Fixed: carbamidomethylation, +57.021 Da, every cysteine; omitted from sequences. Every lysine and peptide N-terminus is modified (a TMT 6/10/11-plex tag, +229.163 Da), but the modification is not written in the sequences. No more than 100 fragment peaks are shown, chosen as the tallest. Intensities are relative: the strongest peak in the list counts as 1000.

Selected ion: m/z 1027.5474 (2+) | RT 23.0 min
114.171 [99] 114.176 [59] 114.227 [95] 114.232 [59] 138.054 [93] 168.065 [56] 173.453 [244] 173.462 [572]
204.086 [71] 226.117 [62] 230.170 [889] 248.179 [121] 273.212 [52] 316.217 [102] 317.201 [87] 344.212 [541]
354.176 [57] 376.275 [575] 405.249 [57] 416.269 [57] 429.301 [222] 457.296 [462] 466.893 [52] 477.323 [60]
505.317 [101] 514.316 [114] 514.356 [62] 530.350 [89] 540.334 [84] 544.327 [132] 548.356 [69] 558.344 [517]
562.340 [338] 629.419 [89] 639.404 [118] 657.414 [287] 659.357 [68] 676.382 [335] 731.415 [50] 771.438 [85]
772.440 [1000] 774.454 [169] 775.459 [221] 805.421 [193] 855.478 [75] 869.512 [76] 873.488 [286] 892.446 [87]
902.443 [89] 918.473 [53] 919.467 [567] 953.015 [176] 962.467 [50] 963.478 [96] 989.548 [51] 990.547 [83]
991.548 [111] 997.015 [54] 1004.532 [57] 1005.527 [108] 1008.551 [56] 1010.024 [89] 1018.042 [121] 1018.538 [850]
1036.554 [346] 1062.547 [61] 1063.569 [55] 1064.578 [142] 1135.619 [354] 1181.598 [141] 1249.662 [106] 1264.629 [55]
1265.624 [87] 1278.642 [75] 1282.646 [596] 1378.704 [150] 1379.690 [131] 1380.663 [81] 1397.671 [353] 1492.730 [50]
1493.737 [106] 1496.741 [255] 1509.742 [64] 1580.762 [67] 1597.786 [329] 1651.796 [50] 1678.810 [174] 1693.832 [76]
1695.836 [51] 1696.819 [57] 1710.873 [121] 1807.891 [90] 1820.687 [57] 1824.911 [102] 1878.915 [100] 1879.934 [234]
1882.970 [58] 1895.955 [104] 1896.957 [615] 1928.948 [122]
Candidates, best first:
#1 NLTVDTYVNENGEK (confidence 99%)
Molecular formula: C83[13C]8H146N20[15N]2O31
Calculated monoisotopic mass: 2053.0733 Da
Matched intensity: 64%
Organism: Homo sapiens
Precursor neutral mass: 2053.080 Da
Order not fixed by the main ion series: none
Labelled peaks: {"tag ion": 230.17, "a1+": 316.22, "b1+": 344.21, "y1+": 376.28, "a2+": 429.30, "b2+": 457.30, "y2+": 505.32, "a3+": 530.35, "b3-H2O+": 540.33, "y3-H2O+": 544.33, "b3+": 558.34, "y3+": 562.34, "a4+": 629.42, "b4-H2O+": 639.40, "b4+": 657.41, "y4-NH3+": 659.36, "y4+": 676.38, "b5+": 772.44, "y5+": 805.42, "b6-H2O+": 855.48, "b6+": 873.49, "y6-NH3+": 902.44, "y6+": 919.47, "a7+": 1008.55, "y7+": 1018.54, "b7+": 1036.55, "b8+": 1135.62, "y8+": 1181.60, "b9+": 1249.66, "y9-H2O+": 1264.63, "y9-NH3+": 1265.62, "y9+": 1282.65, "b10+": 1378.70, "y10+": 1397.67, "y11+": 1496.74, "y12-NH3+": 1580.76, "y12+": 1597.79, "b13+": 1678.81, "y13-NH3+": 1693.83, "y13+": 1710.87}

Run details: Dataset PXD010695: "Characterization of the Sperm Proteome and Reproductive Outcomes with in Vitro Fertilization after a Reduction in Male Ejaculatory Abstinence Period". The material is from Homo sapiens. Conditions of this sample: material: sperm from semen; clinical group: normal. Protein cleavage by trypsin. MS/MS on Orbitrap Fusion, fragmentation by HCD.